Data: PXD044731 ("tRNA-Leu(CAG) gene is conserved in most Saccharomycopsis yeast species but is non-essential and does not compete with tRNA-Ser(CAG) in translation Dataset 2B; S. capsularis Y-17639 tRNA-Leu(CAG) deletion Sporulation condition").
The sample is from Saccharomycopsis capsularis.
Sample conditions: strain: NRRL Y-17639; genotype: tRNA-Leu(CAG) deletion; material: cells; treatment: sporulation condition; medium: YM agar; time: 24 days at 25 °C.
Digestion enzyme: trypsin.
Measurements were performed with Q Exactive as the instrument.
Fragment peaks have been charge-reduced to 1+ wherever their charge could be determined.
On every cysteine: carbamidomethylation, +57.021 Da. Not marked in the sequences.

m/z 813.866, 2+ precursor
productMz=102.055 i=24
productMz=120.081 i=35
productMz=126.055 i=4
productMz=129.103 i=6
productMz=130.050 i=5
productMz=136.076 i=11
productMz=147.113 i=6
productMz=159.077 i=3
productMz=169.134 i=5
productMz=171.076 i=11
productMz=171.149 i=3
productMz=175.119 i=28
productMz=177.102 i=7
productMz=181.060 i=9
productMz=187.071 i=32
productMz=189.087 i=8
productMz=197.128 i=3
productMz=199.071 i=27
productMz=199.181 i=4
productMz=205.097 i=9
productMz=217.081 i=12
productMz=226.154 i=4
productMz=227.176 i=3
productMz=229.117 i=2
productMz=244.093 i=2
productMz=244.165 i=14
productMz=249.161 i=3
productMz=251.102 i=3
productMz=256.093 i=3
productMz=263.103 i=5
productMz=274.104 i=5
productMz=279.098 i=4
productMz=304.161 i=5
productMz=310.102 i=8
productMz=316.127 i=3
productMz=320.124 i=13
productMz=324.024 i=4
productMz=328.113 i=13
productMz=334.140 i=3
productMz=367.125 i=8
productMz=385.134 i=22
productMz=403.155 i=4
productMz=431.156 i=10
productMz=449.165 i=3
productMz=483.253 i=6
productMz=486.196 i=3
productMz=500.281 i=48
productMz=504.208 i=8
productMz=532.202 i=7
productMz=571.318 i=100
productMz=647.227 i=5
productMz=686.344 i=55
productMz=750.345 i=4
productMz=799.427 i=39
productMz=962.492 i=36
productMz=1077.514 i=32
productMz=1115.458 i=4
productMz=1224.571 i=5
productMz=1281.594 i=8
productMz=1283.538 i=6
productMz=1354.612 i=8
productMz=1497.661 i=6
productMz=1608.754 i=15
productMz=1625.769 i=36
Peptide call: ESEGFDYLDAPVER (confidence 0.99)
Mods: none
Explained intensity: 75%
Backbone bonds with an ion: 9 of 13
Residues whose order the peaks leave open: E1-S2, E3-F5, P11-V12
Peak assignments: 102.055 [a1] | 120.081 [F immonium] | 136.076 [Y immonium] | 159.077 [int EG-CO] | 169.134 [int PV-CO] | 175.119 [y1] | 177.102 [int GF-CO] | 187.071 [int EG] | 189.087 [a2] | 197.128 [int PV] | 199.071 [b2-H2O] | 205.097 [int GF] | 217.081 [b2] | 229.117 [int LD] | 251.102 [int DY-CO] | 256.093 [int SEG-H2O] | 263.103 [int FD] | 274.104 [int SEG] | 279.098 [int DY] | 304.161 [y2] | 316.127 [int EGF-H2O] | 320.124 [int GFD] | 328.113 [b3-H2O] | 334.140 [int EGF] | 385.134 [b4-H2O] | 449.165 [int EGFD] | 483.253 [y4-NH3] | 500.281 [y4] | 532.202 [b5-H2O] | 571.318 [y5] | 647.227 [b6-H2O] | 686.344 [y6] | 799.427 [y7] | 962.492 [y8] | 1077.514 [y9]